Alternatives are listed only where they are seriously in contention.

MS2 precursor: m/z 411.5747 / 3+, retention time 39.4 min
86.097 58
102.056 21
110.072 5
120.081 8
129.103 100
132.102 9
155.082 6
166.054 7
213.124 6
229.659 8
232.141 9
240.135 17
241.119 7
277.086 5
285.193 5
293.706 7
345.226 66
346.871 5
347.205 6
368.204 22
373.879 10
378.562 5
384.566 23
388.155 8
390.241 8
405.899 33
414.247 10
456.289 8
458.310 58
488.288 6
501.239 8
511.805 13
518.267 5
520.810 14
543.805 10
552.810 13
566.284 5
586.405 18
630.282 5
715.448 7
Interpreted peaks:
mz,ion
86.10,Imm-L/I
102.06,Imm-E
132.10,y1
229.66,y4²⁺
240.14,b2-H2O
241.12,b2-NH3
277.09,int(EM(ox))
285.19,y5-NH3²⁺
293.71,y5²⁺
345.23,y3
388.16,b3-NH3
390.24,precursor-CH4SO³⁺
405.90,precursor-NH3³⁺
456.29,y8-CH4SO²⁺
458.31,y4
488.29,y8²⁺
501.24,b4-NH3
518.27,b4
520.81,y9-CH4SO²⁺
543.81,y9-H2O²⁺
552.81,y9²⁺
586.41,y5
630.28,b5-NH3
715.45,y6
Possible sequences: {"KEM(ox)LEKIGRL": "99%"}
Modifications: oxidation on M3
Molecular formula: C53H97N15O16S
Calculated monoisotopic mass: 1231.6958 Da
Protein match: Nucleoprotein TPR (TPR, P12270)
Species: Homo sapiens
Order taken from the database: M3-L4, G8-R9

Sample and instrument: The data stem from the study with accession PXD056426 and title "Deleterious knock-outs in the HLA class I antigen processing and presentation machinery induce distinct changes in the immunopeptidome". In terms of species, the sample is from Homo sapiens. Recorded for this sample: strain: HAP1; material: cultured cells; extract: HLA class I immunopeptides (W6/32 immunoprecipitation). No protease digestion was performed before the peptides were measured. Instrument: Q Exactive HF; fragmentation: HCD.